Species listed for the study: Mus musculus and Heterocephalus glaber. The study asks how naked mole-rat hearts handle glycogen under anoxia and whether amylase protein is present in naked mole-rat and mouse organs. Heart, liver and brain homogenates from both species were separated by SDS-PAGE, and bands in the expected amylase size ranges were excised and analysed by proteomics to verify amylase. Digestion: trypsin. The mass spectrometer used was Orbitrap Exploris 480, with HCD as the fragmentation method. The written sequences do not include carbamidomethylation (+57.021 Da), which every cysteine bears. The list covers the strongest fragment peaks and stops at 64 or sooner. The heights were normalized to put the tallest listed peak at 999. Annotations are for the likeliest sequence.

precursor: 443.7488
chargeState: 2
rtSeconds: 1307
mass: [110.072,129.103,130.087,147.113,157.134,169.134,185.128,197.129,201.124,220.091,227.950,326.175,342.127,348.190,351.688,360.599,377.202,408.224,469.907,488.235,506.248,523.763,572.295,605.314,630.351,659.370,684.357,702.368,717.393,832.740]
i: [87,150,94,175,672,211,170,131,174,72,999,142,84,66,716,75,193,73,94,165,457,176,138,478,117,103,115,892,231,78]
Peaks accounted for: [(147.11, "y1"), (377.20, "y3"), (506.25, "y4"), (605.31, "y5"), (702.37, "y6"), (351.69, "y6++"), (185.13, "b2"), (129.10, "y1-H2O"), (130.09, "y1-NH3"), (488.24, "y4-H2O"), (684.36, "y6-H2O"), (157.13, "a2"), (169.13, "internal PV-CO"), (197.13, "internal PV")]
Suggested sequence: ALPVETEK, 99%
Modifications: none
Calculated mass: 885.4807 Da
Error: +2.6 ppm
Bonds covered: 5 of 7
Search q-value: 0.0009
Protein match: RNA-binding protein RO60 (TROVE2, G5ASG4)